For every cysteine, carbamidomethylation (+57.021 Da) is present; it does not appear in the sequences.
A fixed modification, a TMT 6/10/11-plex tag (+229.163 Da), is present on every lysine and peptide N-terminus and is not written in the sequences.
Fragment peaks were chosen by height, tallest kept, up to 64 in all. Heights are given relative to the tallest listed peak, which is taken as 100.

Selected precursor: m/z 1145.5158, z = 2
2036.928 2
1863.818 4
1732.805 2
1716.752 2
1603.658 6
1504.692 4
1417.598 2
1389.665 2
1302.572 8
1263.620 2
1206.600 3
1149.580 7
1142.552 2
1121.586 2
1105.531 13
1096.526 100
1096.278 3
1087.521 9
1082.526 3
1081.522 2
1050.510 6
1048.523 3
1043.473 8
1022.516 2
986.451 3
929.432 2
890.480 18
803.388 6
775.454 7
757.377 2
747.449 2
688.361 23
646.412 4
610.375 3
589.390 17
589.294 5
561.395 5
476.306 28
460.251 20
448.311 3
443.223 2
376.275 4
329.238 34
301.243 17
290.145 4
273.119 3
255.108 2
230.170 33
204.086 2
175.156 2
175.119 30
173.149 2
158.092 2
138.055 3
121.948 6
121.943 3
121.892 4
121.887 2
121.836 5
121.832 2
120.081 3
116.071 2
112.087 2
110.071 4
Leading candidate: VFIGEDCVGGGS(+79.97)DVEGLDR (very strong)
Modifications: phosphorylation on S12; Molecular formula: C90[13C]4H150N24[15N]O37PS; Calculated mass: 2289.0187 Da; Mass error: -0.7 ppm; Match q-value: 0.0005; Species: Danio rerio; Measured neutral mass: 2289.017 Da
Peak labels:
2036.928 2 [?]
1863.818 4 [y18-98]
1732.805 2 [b15-98]
1716.752 2 [y17-98]
1603.658 6 [y16-98]
1504.692 4 [b13-98]
1417.598 2 [y14-98]
1389.665 2 [b12-98]
1302.572 8 [y13-98]
1263.620 2 [b10]
1206.600 3 [b9]
1149.580 7 [b8]
1142.552 2 [y12-98]
1121.586 2 [a8]
1105.531 13 [?]
1096.526 100 [prec-98^2+]
1096.278 3 [?]
1087.521 9 [?]
1082.526 3 [?]
1081.522 2 [?]
1050.510 6 [b7]
1048.523 3 [?]
1043.473 8 [y11-98]
1022.516 2 [a7]
986.451 3 [y10-98]
929.432 2 [y9-98]
890.480 18 [b6]
803.388 6 [y7]
775.454 7 [b5]
757.377 2 [?]
747.449 2 [?]
688.361 23 [y6]
646.412 4 [b4]
610.375 3 [?]
589.390 17 [b3]
589.294 5 [y5]
561.395 5 [a3]
476.306 28 [b2]
460.251 20 [y4]
448.311 3 [a2]
443.223 2 [y4-17]
376.275 4 [?]
329.238 34 [b1]
301.243 17 [a1]
290.145 4 [y2]
273.119 3 [y2-17]
255.108 2 [?]
230.170 33 [tag ion]
204.086 2 [?]
175.156 2 [?]
175.119 30 [y1]
173.149 2 [?]
158.092 2 [y1-17]
138.055 3 [?]
121.948 6 [?]
121.943 3 [?]
121.892 4 [?]
121.887 2 [?]
121.836 5 [?]
121.832 2 [?]
120.081 3 [immonium F]
116.071 2 [?]
112.087 2 [immonium R-17]
110.071 4 [?]

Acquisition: The sample was sourced from Danio rerio. Liver lysis in 8 M urea, trypsin digestion, TMT labelling and pooling, high-pH reverse-phase fractionation into 6 fractions, IMAC phosphopeptide enrichment; nanoLC (EASY-nLC 1000) Q Exactive Plus DDA, HCD. Experimental condition: material: liver; extract: IMAC phosphopeptide enrichment; tmt mix: wild type and elovl6 knockout livers. enzyme=trypsin. These are HCD spectra acquired on Q Exactive Plus.